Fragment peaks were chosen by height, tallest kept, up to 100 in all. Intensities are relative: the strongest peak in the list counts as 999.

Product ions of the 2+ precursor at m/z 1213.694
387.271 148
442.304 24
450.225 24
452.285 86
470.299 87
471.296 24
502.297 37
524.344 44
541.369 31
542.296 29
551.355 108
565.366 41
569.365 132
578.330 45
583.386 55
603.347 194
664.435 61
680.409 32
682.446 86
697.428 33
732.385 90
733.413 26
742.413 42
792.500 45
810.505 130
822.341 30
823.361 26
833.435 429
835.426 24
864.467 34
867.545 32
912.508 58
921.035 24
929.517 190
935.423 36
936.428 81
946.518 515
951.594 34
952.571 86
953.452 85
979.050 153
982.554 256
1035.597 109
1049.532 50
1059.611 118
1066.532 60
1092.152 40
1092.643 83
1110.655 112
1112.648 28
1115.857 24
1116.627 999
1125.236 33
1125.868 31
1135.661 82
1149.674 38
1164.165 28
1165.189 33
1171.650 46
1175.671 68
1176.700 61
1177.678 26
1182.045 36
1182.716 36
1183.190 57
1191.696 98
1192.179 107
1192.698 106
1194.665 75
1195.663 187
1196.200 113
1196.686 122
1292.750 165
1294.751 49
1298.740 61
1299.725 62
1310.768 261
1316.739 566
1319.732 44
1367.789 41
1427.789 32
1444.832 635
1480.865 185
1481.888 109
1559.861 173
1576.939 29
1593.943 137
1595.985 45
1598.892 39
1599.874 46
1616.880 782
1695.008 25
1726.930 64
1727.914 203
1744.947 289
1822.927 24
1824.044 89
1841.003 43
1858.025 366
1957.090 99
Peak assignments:
  387.271 y3 +LVR
  502.297 y4 +D
  603.347 y5 +T
  732.385 y6 +E
  833.435 y7 +T
  946.518 y8 +I
  1059.611 y9 +I
  1116.627 y10 +G
  1316.739 y12 +TV
  1444.832 y13 +K
  1559.861 y14 +D
  1616.880 y15 +G
  1744.947 y16 +Q
  1858.025 y17 +L
  929.517 y17 2+
  1957.090 y18 +V
  979.050 y18 2+
  1035.597 y19 2+ +L
  1135.661 y21 2+ +SL
  1164.165 y22 2+ +G
  470.299 b5
  569.365 b6 +V
  682.446 b7 +L
  810.505 b8 +Q
  982.554 b10 +GD
  1110.655 b11 +K
  1310.768 b13 +TV
  1367.789 b14 +G
  1480.865 b15 +I
  1593.943 b16 +I
  1695.008 b17 +T
  1824.044 b18 +E
  1298.740 y12-H2O
  1299.725 y12-NH3
  1427.789 y13-NH3
  1598.892 y15-H2O
  1599.874 y15-NH3
  1726.930 y16-H2O
  1727.914 y16-NH3
  864.467 y16-NH3 2+
  1841.003 y17-NH3
  452.285 b5-H2O
  551.355 b6-H2O
  664.435 b7-H2O
  792.500 b8-H2O
  1092.643 b11-H2O
  1194.665 b12-NH3
  1292.750 b13-H2O
  1576.939 b16-NH3
  442.304 a5
  541.369 a6
Match: VGSLLVLQGDKTVGIITETDLVR
Probability correct: 0.99
Molecular formula: C107H188N28O35
Theoretical neutral mass: 2425.3792 Da
Explained intensity: 77%
Bond coverage: 18 of 22
Stretches of unproven order: S3-L4, T12-V13, L21-R23

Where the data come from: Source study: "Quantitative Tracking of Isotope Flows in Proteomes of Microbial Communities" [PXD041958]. The sample: organism: acid mine drainage microbial community; material: biofilm; time: time point 0; setting: laboratory bioreactor, 40 °C, aerobic. Digestion enzyme: trypsin. MS2 spectra: CID, acquired on LTQ Orbitrap Velos.